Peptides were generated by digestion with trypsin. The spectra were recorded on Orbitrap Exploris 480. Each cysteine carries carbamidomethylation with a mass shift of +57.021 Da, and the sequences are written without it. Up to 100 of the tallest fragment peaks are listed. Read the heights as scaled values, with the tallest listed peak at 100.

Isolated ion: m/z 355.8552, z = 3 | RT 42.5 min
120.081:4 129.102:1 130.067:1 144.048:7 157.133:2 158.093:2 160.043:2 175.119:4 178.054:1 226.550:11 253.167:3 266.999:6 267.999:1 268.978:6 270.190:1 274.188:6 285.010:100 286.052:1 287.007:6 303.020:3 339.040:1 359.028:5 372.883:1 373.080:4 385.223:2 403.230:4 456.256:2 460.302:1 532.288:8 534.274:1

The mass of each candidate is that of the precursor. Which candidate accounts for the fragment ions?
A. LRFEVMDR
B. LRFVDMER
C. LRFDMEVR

C, i.e. LRFDMEVR.

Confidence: secure, 99%
What each peak is: 175.119 (y1), 274.188 (y2), 403.230 (y3), 534.274 (y4), 270.190 (b2), 532.288 (b4), 158.093 (y1-NH3), 385.223 (y3-H2O), 253.167 (b2-NH3), 120.081 (imm(F))